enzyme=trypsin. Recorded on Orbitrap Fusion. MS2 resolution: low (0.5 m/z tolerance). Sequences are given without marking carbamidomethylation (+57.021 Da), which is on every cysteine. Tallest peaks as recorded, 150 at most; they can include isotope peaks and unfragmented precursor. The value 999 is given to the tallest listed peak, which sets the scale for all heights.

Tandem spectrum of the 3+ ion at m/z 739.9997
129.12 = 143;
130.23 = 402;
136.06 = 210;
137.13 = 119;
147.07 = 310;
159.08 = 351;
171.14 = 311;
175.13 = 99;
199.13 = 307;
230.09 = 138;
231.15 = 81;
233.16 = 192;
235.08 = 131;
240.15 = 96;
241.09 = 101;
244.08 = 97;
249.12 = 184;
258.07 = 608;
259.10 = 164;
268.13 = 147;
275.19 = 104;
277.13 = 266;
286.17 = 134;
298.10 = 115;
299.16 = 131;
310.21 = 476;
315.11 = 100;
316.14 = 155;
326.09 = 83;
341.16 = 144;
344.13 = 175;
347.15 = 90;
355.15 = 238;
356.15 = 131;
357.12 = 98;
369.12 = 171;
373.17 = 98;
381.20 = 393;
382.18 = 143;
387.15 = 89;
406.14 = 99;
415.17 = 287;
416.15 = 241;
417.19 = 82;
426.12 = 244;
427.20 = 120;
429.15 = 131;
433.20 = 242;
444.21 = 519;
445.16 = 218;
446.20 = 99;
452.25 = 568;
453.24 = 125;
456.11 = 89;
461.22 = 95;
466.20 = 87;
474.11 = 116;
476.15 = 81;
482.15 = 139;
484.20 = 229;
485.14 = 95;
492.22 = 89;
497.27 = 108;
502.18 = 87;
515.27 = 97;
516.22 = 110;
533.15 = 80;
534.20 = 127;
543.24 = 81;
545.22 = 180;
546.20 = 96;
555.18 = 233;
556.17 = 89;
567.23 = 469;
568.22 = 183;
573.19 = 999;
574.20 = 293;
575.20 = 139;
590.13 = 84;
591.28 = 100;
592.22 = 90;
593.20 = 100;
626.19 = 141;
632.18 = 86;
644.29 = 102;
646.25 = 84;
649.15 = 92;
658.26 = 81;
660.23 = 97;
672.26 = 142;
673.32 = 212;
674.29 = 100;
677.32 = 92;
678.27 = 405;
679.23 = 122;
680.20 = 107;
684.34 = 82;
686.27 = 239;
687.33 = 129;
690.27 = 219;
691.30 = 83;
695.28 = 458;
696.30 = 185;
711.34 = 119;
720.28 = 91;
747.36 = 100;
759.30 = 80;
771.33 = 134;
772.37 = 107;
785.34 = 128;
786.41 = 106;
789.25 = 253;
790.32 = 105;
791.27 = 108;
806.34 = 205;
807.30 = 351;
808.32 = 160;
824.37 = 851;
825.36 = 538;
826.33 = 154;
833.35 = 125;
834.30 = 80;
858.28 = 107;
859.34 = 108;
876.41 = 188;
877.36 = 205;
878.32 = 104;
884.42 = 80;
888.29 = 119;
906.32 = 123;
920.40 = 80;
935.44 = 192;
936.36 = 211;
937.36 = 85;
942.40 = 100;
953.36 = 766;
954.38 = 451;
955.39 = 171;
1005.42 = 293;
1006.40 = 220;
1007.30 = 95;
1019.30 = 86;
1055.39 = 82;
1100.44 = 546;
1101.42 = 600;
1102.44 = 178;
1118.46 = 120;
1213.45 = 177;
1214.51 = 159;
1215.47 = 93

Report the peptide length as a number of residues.
A total of 18 residues.

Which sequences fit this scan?
VVSM[+15.9949]PCWELFEEQDAAYK, confident

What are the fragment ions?
y1-18	129.12
imm. Y	136.06
y1	147.07
imm. W	159.08
a2	171.14
b2	199.13
a3	258.07
b3-18	268.13
b3	286.17
y2	310.21
y3	381.20
y3 iso1	382.18
b4-18	415.17
b4	433.20
y4	452.25
y4 iso1	453.24
y5	567.23
y5 iso1	568.22
b6-18 or y11^2	672.26
y6-18	677.32
y6-17	678.27
y6-17 iso1	679.23
b6	690.27
b6 iso1	691.30
y6	695.28
y6 iso1	696.30
y7-18	806.34
y7-17	807.30
y7-17 iso1	808.32
y7	824.37
y7 iso1	825.36
b7	876.41
y8-18	935.44
y8-17	936.36
y8-17 iso1	937.36
y8	953.36
y8 iso1	954.38
b8	1005.42
b8 iso1	1006.40
y9	1100.44
b9	1118.46

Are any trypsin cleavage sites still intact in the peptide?
Missed sites: 0.

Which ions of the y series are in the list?
y1, y2, y3, y4, y5, y6, y7, y8 and y9.

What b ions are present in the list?
b2, b3, b4, b6, b7, b8 and b9.

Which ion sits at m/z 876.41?
m/z 876.41: b7, the first 7 residues (VVSMPCW), charge 1+.